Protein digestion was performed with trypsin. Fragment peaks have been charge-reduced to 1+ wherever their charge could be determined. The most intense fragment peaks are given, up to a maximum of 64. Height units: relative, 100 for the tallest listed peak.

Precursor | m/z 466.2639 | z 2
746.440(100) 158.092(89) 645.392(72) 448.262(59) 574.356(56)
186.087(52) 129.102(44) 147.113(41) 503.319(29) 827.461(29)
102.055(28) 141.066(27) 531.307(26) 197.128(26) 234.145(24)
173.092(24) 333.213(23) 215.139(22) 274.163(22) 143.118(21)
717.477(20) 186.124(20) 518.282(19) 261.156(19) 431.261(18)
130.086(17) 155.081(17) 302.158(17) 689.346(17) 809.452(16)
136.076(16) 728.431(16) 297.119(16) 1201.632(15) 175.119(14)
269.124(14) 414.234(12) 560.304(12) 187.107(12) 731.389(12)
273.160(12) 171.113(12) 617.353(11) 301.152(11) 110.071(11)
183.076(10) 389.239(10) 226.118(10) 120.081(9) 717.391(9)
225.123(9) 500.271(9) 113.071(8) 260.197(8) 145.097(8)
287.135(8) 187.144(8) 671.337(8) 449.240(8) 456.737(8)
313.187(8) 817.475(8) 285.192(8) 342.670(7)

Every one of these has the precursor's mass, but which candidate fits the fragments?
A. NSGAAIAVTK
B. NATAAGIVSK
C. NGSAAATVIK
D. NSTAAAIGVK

NATAAGIVSK, listed as B.

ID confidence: confident
Labelled peaks: y1-18 = 129.102; y1-17 = 130.086; int. GI-28 = 143.118; int. AT-28 = 145.097; y1 = 147.113; int. AT-18 = 155.081; a2 = 158.092; int. GI = 171.113; int. AT = 173.092; b2 = 186.087; int. VS = 187.107; y2 = 234.145; b3-18 = 269.124; b3 = 287.135; int. TAAG = 301.152; int. AAGI = 313.187; y3 = 333.213; y5 = 503.319; y6 = 574.356; y7 = 645.392; y8-18 = 728.431; y8 = 746.440; y9 = 817.475